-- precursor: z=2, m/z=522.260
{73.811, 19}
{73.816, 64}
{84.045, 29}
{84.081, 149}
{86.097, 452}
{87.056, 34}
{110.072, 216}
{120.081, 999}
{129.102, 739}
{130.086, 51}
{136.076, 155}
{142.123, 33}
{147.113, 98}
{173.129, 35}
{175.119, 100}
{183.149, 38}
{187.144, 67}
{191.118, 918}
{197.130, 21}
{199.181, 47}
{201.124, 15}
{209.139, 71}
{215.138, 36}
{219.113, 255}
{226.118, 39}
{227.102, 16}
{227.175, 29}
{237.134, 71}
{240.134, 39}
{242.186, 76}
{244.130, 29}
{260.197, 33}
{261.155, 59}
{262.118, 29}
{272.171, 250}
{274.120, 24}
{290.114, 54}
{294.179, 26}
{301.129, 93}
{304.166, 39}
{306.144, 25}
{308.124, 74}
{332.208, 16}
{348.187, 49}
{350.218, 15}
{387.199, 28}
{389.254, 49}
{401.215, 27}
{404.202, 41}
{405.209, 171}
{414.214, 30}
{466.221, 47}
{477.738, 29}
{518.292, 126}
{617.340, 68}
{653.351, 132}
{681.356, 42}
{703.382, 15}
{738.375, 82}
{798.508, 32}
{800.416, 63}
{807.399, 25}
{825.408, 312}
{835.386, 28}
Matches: {"AFSGYLGSNK": "99%"}
Chemical formula: C47H70N12O15
Theoretical neutral mass: 1042.5084 Da
Intensity explained: 71%
Bonds covered: 8 of 9
Protein: S-formylglutathione hydrolase (NEMVEDRAFT_v1g243067, A7S5U3)
Residues: 187-196
Species: Nematostella vectensis
Stretches of unproven order: A1-F2
Peak assignments: 147.113 = y1 | 261.155 = y2 | 348.187 = y3 | 405.209 = y4 | 518.292 = y5 | 681.356 = y6 | 738.375 = y7 | 825.408 = y8 | 219.113 = b2 | 306.144 = b3 | 129.102 = y1-H2O | 130.086 = y1-NH3 | 244.130 = y2-NH3 | 387.199 = y4-H2O | 807.399 = y8-H2O | 404.202 = y8-H2O²⁺ | 477.738 = y9-H2O²⁺ | 191.118 = a2 | 290.114 = int(SGY-H2O) | 308.124 = int(SGY) | 84.081 = Imm-K-NH3 | 86.097 = Imm-L/I | 87.056 = Imm-N | 120.081 = Imm-F | 136.076 = Imm-Y

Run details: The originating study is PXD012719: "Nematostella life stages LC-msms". Sample species: Nematostella vectensis. Proteolytic enzyme: trypsin. Which instrument and fragmentation? Q Exactive and HCD.